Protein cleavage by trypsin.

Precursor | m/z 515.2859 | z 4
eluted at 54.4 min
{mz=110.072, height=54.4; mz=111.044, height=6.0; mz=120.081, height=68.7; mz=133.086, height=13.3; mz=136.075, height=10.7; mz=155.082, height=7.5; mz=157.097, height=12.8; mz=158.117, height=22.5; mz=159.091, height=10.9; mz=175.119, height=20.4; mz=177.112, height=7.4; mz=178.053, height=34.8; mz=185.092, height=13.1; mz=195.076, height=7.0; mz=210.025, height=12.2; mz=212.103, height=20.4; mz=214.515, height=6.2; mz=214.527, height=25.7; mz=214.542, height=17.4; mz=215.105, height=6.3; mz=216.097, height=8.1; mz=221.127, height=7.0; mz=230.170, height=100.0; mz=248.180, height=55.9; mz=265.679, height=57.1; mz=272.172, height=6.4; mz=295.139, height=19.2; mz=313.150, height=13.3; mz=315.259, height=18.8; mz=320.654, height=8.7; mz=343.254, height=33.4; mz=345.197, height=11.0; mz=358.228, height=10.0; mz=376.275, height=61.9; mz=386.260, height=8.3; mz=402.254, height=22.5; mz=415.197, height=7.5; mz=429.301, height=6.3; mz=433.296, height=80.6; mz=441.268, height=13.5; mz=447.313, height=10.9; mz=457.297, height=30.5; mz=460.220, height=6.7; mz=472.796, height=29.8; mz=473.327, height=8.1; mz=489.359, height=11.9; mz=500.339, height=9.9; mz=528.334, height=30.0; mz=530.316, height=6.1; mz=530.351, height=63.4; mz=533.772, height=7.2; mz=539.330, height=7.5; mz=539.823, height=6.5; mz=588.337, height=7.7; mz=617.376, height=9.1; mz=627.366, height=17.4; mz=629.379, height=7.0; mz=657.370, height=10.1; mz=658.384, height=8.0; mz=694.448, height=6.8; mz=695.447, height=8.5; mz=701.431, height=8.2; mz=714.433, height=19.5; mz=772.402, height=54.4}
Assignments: 376.28 [y1] | 433.30 [y2] | 530.35 [y3] | 265.68 [y3^2+] | 617.38 [y4] | 714.43 [y5] | 343.25 [b1] | 457.30 [b2] | 528.33 [b3] | 657.37 [b4] | 772.40 [b5] | 315.26 [a1] | 429.30 [a2] | 500.34 [a3] | 629.38 [a4] | 155.08 [internal-PG] | 157.10 [internal-PS-CO] | 185.09 [internal-PS] | 212.10 [internal-PN] | 216.10 [internal-NT] | 295.14 [internal-PNT-H2O] | 313.15 [internal-PNT] | 460.22 [internal-PNTF] | 120.08 [F immonium] | 230.17 [cleaved tag]
Candidates, best first:
#1 [TMT6plex]-INAEDPNTFLPSPGK[TMT6plex] | 0.99
Modified residues: a TMT 6/10/11-plex tag on the N-terminus and a TMT 6/10/11-plex tag on K15
Calculated monoisotopic mass: 2057.1199 Da
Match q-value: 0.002
Observed mass: 2057.114 Da